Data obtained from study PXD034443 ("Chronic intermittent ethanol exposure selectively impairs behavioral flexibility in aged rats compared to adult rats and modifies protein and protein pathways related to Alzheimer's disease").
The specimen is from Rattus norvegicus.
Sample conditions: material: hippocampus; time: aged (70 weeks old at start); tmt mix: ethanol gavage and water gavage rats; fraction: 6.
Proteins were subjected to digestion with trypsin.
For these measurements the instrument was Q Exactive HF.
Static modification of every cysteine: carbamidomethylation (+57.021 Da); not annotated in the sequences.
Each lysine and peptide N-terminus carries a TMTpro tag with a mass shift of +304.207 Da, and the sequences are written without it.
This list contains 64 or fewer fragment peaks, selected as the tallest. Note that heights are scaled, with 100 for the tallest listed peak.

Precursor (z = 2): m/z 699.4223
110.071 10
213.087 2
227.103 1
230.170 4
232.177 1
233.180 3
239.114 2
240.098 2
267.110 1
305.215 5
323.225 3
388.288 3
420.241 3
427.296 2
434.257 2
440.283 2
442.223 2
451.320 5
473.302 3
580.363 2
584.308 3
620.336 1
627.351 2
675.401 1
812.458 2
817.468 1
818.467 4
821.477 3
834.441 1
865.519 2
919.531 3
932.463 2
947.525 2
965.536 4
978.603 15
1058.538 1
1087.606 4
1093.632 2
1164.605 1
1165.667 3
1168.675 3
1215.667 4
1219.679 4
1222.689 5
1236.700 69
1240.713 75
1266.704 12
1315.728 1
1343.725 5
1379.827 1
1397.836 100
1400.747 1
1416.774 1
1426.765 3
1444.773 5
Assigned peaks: -
Proposed peptides: none found
Precursor neutral mass: 1396.830 Da